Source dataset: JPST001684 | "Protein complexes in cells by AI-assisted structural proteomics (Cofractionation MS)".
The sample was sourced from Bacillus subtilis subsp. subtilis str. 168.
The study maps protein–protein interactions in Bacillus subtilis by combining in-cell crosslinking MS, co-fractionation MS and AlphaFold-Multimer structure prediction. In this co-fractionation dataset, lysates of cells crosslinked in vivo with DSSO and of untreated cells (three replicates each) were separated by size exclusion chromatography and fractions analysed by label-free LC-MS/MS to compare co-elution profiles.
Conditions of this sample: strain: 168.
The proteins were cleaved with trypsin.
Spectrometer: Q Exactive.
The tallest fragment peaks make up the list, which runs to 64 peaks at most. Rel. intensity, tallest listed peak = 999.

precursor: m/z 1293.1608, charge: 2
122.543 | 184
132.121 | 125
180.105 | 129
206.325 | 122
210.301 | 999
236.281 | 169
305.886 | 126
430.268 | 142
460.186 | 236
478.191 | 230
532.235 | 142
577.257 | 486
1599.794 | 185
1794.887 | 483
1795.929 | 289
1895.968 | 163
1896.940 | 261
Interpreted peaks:
430.268,y4
1895.968,y17
478.191,b5
577.257,b6 +V
460.186,b5-18
Peptide: AAGYDVITPVIVTNTDQYSFSPVK
Confidence in the match: 60%